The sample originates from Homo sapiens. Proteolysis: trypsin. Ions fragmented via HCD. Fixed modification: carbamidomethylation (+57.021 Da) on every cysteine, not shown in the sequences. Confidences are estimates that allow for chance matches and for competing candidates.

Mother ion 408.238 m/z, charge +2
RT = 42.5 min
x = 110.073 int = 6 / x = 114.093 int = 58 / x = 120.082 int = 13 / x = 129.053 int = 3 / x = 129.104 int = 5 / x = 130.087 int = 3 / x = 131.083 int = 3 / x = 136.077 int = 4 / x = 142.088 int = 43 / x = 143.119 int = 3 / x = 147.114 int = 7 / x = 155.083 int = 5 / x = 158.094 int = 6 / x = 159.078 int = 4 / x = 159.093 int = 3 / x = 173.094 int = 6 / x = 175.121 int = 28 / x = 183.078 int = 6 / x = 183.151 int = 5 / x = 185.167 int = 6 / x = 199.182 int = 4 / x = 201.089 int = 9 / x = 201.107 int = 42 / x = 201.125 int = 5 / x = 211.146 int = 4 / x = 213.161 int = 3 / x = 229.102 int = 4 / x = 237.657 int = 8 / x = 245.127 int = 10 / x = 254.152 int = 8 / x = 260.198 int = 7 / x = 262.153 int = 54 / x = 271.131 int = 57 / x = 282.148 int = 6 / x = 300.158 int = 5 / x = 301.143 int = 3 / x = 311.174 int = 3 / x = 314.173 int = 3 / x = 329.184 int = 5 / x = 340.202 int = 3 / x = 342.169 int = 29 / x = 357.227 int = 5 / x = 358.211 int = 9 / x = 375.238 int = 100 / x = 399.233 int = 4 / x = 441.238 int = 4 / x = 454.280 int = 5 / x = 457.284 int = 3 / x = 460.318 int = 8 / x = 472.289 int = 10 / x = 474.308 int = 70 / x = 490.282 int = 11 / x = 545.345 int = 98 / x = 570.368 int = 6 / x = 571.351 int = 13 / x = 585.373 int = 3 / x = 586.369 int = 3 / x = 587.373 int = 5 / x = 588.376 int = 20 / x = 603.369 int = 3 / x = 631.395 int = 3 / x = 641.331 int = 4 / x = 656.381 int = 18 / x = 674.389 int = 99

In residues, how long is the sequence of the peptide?
Its length is 7 residues.

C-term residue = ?
R, arginine.

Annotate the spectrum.
175.121	y1+ +R
262.153	y2+ +S
375.238	y3+ +L
474.308	y4+ +V
237.657	y4++
545.345	y5+ +A
674.389	y6+ +E
142.088	b1+ +[Acetyl]-V
271.131	b2+ +E
342.169	b3+ +A
441.238	b4+ +V
158.094	y1-NH3+
245.127	y2-NH3+
357.227	y3-H2O+
358.211	y3-NH3+
457.284	y4-NH3+
656.381	y6-H2O+
329.184	y6-NH3++
114.093	a1+
314.173	a3+
399.233	prec-H2O++
173.094	EA-CO internal
183.078	EA-H2O internal
185.167	VL-CO internal
201.089	EA internal
201.125	LS internal
213.161	VL internal
282.148	EAV-H2O internal
300.158	EAV internal

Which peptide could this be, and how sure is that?
[Acetyl]-VEAVLSR
Estimated confidence: high
Not ruled out: none close

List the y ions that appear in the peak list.
y1, y2, y3, y4, y5 and y6.